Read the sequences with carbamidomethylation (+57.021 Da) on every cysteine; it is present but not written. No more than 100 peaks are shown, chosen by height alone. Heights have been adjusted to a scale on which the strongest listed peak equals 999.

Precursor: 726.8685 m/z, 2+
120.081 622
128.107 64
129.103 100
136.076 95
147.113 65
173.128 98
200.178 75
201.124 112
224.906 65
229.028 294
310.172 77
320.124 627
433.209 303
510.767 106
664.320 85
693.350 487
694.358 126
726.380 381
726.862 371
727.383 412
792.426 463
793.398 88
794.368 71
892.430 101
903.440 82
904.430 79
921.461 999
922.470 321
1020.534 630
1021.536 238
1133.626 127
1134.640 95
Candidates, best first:
1. DGFLVEVSESSRK: 0.99
Modifications: none; Molecular formula: C62H101N17O23; Monoisotopic mass: 1451.7256 Da; Mass error: -2.2 ppm; Cleavages seen: 6 of 12; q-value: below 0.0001; Source protein: Active breakpoint cluster region-related protein (ABR, Q12979); Neutral mass: 1451.722 Da; Residues the ladder does not order: D1-F3, S8-R12
Fragment ions:
147.113 y1
693.350 y6
792.426 y7
921.461 y8
1020.534 y9
510.767 y9²⁺
1133.626 y10
320.124 b3
433.209 b4
129.103 y1-H2O
903.440 y8-H2O
904.430 y8-NH3
120.081 F immonium
694.358 y6 M+1
922.470 y8 M+1
1021.536 y9 M+1

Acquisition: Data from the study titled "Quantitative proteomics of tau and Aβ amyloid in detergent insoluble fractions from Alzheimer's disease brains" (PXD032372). In terms of species, the sample is from Homo sapiens. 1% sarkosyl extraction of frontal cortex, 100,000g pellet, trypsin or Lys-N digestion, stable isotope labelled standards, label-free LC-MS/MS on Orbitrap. Proteins were proteolysed with trypsin. Fragmentation by HCD; spectra measured on Orbitrap Eclipse.